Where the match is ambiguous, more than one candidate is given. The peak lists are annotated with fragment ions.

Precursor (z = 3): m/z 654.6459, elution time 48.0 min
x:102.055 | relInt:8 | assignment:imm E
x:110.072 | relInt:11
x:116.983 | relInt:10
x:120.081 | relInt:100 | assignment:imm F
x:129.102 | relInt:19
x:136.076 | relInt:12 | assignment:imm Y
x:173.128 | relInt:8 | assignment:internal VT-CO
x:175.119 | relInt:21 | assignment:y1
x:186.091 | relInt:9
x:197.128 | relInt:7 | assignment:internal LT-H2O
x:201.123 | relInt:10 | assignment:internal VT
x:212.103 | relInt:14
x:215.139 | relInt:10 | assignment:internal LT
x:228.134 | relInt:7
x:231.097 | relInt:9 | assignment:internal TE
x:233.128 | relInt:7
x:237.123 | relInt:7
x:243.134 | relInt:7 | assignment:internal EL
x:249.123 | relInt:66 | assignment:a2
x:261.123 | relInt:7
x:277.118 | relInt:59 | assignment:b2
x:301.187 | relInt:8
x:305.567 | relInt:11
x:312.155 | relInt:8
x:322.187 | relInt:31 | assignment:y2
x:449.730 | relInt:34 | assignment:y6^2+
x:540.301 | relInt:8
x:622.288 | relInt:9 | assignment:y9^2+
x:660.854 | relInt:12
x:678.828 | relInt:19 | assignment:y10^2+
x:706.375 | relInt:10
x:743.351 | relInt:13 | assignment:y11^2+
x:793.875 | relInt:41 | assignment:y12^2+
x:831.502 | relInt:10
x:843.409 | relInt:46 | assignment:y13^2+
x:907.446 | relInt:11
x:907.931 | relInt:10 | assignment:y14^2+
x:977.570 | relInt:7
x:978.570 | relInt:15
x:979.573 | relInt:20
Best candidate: FEVTELTEDQRYEFR - 99%
Molecular formula: C87H128N22O30 | Calculated mass: 1960.9167 Da | Error: -0.4 ppm | Cleavages seen: 9 of 14 | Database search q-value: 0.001 | Protein: Titin (Ttn, A2ASS6) | Protein positions: 27533-27547 | Observed mass: 1960.916 Da | Termini: one end was not made by the enzyme | Order taken from the database: T7-D9, Q10-E13

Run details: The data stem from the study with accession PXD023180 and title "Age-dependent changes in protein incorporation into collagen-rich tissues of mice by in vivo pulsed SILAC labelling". The sample was prepared from Mus musculus. Sample details: treatment: pulsed SILAC heavy lysine diet. Proteins were cut into peptides with trypsin. Ions fragmented via HCD.